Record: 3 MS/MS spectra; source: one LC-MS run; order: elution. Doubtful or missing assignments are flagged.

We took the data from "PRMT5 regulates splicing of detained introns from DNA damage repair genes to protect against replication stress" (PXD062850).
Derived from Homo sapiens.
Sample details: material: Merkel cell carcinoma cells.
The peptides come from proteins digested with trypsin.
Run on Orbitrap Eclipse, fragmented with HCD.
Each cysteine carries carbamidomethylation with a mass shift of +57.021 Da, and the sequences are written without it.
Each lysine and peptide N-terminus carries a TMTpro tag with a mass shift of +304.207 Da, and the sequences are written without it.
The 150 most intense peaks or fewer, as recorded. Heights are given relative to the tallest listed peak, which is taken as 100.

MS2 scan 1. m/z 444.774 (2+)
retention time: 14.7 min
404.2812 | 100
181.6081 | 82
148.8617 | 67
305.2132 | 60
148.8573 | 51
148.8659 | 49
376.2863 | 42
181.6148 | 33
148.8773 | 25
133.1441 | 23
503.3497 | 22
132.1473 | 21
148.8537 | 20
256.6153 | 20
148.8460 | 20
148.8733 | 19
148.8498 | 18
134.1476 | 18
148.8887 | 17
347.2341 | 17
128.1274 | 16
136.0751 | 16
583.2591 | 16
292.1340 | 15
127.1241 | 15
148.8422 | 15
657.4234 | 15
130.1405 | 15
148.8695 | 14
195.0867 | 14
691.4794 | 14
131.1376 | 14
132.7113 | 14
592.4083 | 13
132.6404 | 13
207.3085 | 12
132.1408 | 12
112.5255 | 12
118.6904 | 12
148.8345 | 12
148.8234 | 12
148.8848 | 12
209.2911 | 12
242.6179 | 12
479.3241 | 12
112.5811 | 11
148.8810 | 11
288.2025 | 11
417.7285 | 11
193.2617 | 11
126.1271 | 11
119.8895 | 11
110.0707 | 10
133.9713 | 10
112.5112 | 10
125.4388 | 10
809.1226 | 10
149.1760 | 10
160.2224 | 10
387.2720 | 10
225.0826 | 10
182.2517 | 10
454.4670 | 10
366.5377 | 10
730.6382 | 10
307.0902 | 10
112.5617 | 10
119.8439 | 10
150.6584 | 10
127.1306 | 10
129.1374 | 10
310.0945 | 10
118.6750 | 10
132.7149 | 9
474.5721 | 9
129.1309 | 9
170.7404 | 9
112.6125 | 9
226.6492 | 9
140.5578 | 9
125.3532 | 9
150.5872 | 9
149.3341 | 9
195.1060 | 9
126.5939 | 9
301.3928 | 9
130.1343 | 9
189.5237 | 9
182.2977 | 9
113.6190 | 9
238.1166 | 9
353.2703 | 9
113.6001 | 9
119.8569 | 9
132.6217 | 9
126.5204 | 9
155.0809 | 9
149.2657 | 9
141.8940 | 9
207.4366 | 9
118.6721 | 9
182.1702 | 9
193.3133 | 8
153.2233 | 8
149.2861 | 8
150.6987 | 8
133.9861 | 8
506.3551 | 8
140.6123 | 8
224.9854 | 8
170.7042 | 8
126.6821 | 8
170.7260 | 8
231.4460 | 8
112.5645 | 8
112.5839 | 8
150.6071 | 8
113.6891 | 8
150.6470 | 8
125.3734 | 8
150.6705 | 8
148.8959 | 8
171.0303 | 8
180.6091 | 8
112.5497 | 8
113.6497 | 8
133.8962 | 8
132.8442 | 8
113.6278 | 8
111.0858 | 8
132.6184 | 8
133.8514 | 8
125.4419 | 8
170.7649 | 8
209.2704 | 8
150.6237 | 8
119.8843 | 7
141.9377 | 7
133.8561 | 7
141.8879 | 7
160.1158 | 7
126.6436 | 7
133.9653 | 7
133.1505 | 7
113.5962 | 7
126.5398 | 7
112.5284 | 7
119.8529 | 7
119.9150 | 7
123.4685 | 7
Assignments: nothing assigned
Proposed sequence: none found

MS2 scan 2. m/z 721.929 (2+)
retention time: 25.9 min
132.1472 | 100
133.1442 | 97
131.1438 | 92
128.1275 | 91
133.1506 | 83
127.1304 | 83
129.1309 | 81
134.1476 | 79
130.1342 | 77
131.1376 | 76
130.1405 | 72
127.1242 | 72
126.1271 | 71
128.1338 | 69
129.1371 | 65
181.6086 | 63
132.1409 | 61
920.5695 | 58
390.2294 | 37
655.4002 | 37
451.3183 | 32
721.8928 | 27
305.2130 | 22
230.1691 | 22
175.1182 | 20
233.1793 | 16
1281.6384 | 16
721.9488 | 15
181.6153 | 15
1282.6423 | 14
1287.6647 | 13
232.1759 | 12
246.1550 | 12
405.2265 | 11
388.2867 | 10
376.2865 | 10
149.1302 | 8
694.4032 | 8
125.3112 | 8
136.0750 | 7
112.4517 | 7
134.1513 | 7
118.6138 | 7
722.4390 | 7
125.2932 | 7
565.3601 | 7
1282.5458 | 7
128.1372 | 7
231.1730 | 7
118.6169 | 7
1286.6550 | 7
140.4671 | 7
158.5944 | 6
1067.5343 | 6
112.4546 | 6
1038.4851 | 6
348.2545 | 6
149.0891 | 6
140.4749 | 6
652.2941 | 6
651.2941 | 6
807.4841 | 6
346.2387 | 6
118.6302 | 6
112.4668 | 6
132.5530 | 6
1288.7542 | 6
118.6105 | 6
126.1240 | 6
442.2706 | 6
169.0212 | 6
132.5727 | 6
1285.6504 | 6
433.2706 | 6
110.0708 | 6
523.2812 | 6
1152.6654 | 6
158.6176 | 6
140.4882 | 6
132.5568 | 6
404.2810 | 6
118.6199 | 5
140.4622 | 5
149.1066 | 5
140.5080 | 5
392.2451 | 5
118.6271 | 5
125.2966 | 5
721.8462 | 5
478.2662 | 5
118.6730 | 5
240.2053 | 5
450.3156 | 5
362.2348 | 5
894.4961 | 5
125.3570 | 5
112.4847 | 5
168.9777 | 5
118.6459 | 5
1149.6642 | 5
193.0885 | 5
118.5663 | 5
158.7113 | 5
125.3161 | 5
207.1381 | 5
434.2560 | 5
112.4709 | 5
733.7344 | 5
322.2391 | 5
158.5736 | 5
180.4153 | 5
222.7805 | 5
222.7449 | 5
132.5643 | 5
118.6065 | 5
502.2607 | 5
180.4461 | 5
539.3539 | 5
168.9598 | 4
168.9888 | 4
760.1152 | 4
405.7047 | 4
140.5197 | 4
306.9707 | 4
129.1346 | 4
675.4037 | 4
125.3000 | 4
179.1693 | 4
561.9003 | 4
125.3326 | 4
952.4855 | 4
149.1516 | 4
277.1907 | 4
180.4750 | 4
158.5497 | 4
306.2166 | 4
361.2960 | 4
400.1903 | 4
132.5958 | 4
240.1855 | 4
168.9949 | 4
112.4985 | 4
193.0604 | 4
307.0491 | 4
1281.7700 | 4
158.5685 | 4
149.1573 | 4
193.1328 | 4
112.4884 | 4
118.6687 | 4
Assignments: 451.3183 y1 | 565.3601 y2 | 807.4841 y4 | 920.5695 y5 | 392.2451 b1 | 523.2812 b2 | 305.2130 tag ion | 126.1240 reporter | 126.1271 reporter | 127.1242 reporter | 127.1304 reporter | 128.1275 reporter | 128.1338 reporter | 128.1372 reporter | 129.1309 reporter | 129.1346 reporter | 129.1371 reporter | 130.1342 reporter | 130.1405 reporter | 131.1376 reporter | 131.1438 reporter | 132.1409 reporter | 132.1472 reporter | 133.1442 reporter | 133.1506 reporter | 134.1476 reporter | 134.1513 reporter | 306.2166 tag ion 13C
Proposed sequence: SMIELNK - very weak, 25%

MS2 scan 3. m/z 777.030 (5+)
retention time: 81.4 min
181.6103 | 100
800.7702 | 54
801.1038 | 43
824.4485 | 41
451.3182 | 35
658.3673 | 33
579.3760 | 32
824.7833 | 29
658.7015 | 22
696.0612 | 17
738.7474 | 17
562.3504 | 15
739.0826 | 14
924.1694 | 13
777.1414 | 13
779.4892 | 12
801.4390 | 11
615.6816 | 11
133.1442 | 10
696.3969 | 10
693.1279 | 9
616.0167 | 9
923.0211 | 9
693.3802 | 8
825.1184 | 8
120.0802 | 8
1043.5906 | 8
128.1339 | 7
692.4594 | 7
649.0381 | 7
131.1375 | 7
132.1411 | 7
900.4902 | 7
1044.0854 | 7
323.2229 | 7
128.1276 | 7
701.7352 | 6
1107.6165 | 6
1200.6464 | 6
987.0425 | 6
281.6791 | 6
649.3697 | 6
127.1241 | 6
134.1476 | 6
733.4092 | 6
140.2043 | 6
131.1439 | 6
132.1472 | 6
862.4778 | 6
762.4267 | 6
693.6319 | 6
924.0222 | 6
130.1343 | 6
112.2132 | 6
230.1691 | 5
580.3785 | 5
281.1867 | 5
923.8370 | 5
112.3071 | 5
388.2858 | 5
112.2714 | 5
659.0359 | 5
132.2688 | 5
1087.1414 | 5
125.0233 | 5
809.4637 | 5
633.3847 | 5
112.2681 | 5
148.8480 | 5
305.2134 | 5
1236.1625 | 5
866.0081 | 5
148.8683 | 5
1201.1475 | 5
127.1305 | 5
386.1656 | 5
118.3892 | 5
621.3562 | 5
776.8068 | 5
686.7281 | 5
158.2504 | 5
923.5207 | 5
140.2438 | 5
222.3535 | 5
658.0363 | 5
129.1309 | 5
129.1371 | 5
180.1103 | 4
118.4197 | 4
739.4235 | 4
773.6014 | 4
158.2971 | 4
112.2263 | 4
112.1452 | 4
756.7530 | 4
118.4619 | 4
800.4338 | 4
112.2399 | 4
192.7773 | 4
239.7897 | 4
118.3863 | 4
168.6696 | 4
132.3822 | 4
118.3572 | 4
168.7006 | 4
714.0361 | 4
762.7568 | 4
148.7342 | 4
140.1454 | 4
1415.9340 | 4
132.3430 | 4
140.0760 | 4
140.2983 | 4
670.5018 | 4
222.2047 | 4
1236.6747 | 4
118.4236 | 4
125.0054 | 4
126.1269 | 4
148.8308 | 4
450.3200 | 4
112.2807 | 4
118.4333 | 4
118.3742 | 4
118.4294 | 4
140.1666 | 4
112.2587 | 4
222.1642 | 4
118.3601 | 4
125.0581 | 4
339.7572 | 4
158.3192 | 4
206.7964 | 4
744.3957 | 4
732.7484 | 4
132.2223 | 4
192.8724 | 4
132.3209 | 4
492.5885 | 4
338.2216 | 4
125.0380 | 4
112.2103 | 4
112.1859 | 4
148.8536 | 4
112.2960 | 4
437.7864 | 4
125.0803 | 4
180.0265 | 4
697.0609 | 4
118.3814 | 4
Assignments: nothing assigned
Proposed sequence: unknown